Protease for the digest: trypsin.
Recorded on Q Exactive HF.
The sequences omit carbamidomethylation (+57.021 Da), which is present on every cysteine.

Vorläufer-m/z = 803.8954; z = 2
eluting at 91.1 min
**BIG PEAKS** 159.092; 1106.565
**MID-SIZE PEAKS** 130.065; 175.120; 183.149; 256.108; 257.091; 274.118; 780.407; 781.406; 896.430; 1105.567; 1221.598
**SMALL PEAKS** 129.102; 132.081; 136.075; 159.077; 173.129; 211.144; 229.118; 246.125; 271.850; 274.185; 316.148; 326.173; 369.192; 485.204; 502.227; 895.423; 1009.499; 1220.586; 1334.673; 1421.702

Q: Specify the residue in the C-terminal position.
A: R = arginine.

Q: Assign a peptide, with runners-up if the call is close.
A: WSIDPLDGTSNFVR (confidence 99%)

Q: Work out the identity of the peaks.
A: int GT at 159.077 | immonium W at 159.092 | y(1) at 175.120 | int PL-CO at 183.149 | int PL at 211.144 | int ID at 229.118 | a(2) at 246.125 | b(2)-H2O at 256.108 | b(2) at 274.118 | y(2) at 274.185 | int SID at 316.148 | int IDP at 326.173 | b(3)-H2O at 369.192 | b(4) at 502.227 | y(7) at 780.407 | y(8) at 895.423 | y(10) at 1105.567 | y(11) at 1220.586

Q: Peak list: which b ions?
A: b2 and b4.